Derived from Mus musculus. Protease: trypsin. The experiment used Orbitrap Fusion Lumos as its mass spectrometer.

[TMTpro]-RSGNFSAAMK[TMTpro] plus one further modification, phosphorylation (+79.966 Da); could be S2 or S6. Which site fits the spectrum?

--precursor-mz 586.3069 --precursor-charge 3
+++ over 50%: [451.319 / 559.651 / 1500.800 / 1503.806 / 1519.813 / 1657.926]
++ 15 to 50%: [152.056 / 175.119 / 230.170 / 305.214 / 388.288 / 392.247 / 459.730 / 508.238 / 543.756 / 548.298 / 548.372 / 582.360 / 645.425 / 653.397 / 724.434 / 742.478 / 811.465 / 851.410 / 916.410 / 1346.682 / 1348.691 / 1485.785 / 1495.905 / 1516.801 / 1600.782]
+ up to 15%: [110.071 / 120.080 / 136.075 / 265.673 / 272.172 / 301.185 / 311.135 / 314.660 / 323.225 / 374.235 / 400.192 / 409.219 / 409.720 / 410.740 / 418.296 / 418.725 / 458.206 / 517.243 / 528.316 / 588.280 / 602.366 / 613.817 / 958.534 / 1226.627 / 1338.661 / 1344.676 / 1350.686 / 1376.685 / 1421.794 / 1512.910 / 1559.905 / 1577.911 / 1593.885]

Ion evidence (b2²⁺ at 314.660, b4²⁺ at 400.192 and y5 at 811.465) fits S2, not S6. Site = S2; peptide = [TMTpro]-RS[Phospho]GNFSAAMK[TMTpro].

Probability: 98%
Peak annotations:
120.08: F immonium
265.67: b2-H3PO4²⁺
305.21: intact tag
314.66: b2²⁺
400.19: b4²⁺
451.32: y1
508.24: b6-H2O²⁺
517.24: b6²⁺
543.76: b7-H2O²⁺
582.36: y2
588.28: b8²⁺
653.40: y3
724.43: y4
811.47: y5
958.53: y6